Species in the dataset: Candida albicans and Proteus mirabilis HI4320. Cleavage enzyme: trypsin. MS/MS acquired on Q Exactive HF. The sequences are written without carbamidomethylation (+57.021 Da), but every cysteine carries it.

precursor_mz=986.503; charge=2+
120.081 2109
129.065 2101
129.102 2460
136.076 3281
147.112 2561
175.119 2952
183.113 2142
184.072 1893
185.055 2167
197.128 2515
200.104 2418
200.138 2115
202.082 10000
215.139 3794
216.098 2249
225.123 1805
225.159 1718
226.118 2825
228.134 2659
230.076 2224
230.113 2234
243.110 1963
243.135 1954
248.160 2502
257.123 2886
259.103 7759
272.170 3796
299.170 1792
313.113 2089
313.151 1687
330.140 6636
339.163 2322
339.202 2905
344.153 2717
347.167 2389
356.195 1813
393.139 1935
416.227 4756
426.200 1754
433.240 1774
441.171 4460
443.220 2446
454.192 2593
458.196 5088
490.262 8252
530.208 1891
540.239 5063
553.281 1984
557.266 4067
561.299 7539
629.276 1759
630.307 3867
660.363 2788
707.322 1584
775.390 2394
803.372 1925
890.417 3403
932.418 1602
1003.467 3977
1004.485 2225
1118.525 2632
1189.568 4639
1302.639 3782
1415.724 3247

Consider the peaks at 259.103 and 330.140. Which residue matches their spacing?
They sit 71.037 apart, and that matches alanine (A) (residue mass 71.037).

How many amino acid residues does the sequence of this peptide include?
It has 20 residues.

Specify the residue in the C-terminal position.
Lysine, K.

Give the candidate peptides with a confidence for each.
NSGAQVIIADIDDVAGNATK
Match confidence: 0.99

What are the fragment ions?
internal GA at 129.065, y1-H2O at 129.102, y1 at 147.112, b2-H2O at 184.072, b2-NH3 at 185.055, internal AQ at 200.104, internal QV-CO at 200.138, b2 at 202.082, internal SGA at 216.098, internal QV at 228.134, internal AGN at 243.110, y2 at 248.160, internal GAQ at 257.123, b3 at 259.103, internal AQV at 299.170, b4-NH3 at 313.113, b4 at 330.140, internal SGAQ at 344.153, y4 at 433.240, b5-NH3 at 441.171, b5 at 458.196, y5 at 490.262, b6-NH3 at 540.239, b6 at 557.266, y6 at 561.299, y7 at 660.363, y8 at 775.390, y9 at 890.417, y11 at 1118.525, y12 at 1189.568, y13 at 1302.639, y14 at 1415.724

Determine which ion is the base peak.
m/z 202.082 corresponds to b2, i.e. the first 2 residues (NS), charge 1+.

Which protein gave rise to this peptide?
Probable short chain dehydrogenase (PMI3202, B4F158, Proteus mirabilis), residues 28 to 47.

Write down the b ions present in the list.
b2, b3, b4, b5 and b6.